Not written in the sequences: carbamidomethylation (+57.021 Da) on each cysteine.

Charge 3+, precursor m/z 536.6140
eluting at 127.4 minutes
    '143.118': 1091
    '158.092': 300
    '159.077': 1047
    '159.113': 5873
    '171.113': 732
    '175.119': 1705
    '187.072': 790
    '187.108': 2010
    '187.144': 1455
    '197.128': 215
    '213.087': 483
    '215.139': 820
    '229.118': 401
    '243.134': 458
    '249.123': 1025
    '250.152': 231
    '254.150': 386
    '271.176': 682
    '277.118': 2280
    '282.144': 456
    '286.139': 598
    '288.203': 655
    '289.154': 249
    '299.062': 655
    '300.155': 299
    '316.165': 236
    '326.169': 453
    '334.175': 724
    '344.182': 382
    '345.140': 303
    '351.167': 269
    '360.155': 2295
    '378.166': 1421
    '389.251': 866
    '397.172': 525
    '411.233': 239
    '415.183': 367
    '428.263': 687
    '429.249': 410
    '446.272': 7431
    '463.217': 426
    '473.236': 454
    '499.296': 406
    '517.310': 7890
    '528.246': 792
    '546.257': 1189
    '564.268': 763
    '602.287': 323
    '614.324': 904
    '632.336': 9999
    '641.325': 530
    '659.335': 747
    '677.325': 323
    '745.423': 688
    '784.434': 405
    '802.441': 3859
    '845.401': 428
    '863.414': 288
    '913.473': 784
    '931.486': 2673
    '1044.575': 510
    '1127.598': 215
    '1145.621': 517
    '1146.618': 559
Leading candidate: SVFETIEGLDAGTLR
Assignment confidence: 0.99
Not ruled out: none in contention
Precursor mass error: -0.1 ppm
Explained intensity: 93%
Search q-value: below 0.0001
Protein match: DapD protein (dapD, Q6MM68)
Protein's organism: Bdellovibrio bacteriovorus
Precursor neutral mass: 1606.820 Da
Order not fixed by the main ion series: S1-V2
Matched peaks: 632.336 = y6, 517.310 = y5, 446.272 = y4, 159.113 = a2, 802.441 = y8, 931.486 = y9, 360.155 = internal FET-H2O, 277.118 = internal FE, 187.108 = b2, 175.119 = y1, 187.144 = internal TI-CO, 378.166 = internal FET, 546.257 = b5-H2O, 143.118 = internal GL-CO, 159.077 = internal GT, 249.123 = internal FE-CO, 614.324 = y6-H2O, 389.251 = y3, 215.139 = internal TI, 187.072 = internal EG, 913.473 = y9-H2O, 564.268 = b5, 659.335 = b6-H2O, 171.113 = internal GL, 334.175 = b3, 745.423 = y7, 428.263 = y4-H2O, 271.176 = y2-NH3, 288.203 = y2, 286.139 = internal GLD, 1146.618 = y11 M+1, 1145.621 = y11, 1044.575 = y10, 243.134 = internal IE, 282.144 = internal IEG-H2O, 326.169 = internal ETI-H2O, 845.401 = b8-H2O, 463.217 = b4, 429.249 = y4-NH3, 499.296 = y5-H2O, 784.434 = y8-H2O, 229.118 = internal LD, 344.182 = internal ETI, 415.183 = internal EGLD, 345.140 = internal DAGT, 158.092 = y1-NH3, 300.155 = internal IEG, 863.414 = b8, 316.165 = b3-H2O, 250.152 = y5-H2O²⁺, 197.128 = internal TI-H2O, 1127.598 = y11-H2O

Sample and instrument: Recorded for this sample: organism: Bdellovibrio bacteriovorus; material: cells; extract: whole cell extract; method: Q Exactive, HCD, 120 min gradient. Proteins were cut into peptides with trypsin. Fragmentation | HCD.